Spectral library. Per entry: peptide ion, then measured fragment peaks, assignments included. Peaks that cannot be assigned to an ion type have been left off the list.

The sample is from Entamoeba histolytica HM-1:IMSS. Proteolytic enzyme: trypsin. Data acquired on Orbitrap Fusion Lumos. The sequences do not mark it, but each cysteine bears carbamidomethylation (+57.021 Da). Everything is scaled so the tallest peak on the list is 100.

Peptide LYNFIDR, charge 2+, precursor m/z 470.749
120.081 35 immonium F
136.076 100 immonium Y
175.119 34 y1
234.124 6 int(NF-CO)
249.160 57 a2
262.119 7 int(NF)
273.119 5 y2-NH3
277.155 10 b2
278.114 7 int(YN)
290.146 7 y2
403.230 11 y3
550.298 23 y4
647.314 15 y5-NH3
664.341 93 y5
810.376 6 y6-NH3
827.403 37 y6
Estimated probability: 99%

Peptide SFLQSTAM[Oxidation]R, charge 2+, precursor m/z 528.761
120.081 28 immonium F
175.119 17 y1
207.113 100 a2
235.108 60 b2
242.150 15 int(LQ)
346.164 7 y6-H2O^2+
348.193 5 b3
393.191 5 y3
430.240 5 y4-CH4SO
458.236 52 b4-H2O
494.239 8 y4
517.272 38 y5-CH4SO
581.271 53 y5
645.331 44 y6-CH4SO
692.304 13 y6-NH3
709.330 41 y6
758.413 32 y7-CH4SO
822.409 23 y7
Estimated probability: 99%

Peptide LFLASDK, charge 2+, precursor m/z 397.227
84.081 17 immonium K-NH3
86.096 100 immonium L/I
120.081 51 immonium F
129.102 18 y1-H2O
130.086 8 y1-NH3
147.113 17 y1
233.165 19 a2
261.160 5 b2
262.139 5 y2
349.172 6 y3
420.210 6 y4
533.293 20 y5
680.351 4 y6
Estimated probability: 99%

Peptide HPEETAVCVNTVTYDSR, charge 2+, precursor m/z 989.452
175.119 2 y1
199.108 2 int(PE-CO)
227.103 5 int(PE)
235.119 36 b2
262.151 32 y2
346.151 22 b3-H2O
356.145 7 int(PEE)
364.161 2 b3
377.178 2 y3
457.192 3 int(PEET)
475.194 3 b4-H2O
493.204 2 b4
528.230 5 int(PEETA)
540.245 2 y4
627.296 3 int(PEETAV)
641.290 5 y5
647.278 2 b6-H2O
665.291 2 b6
746.346 2 b7-H2O
764.356 3 b7
841.407 3 y7
911.915 2 y16-H2O^2+
920.921 8 y16^2+
955.448 7 y8
980.446 100 precursor-H2O^2+
1054.517 6 y9
1214.546 23 y10
1313.615 12 y11
1384.651 9 y12
1485.698 10 y13
1614.742 16 y14
1698.745 8 b15-H2O
1716.762 3 b15
1725.772 2 y15-H2O
1743.783 21 y15
1840.838 11 y16
Estimated probability: 99%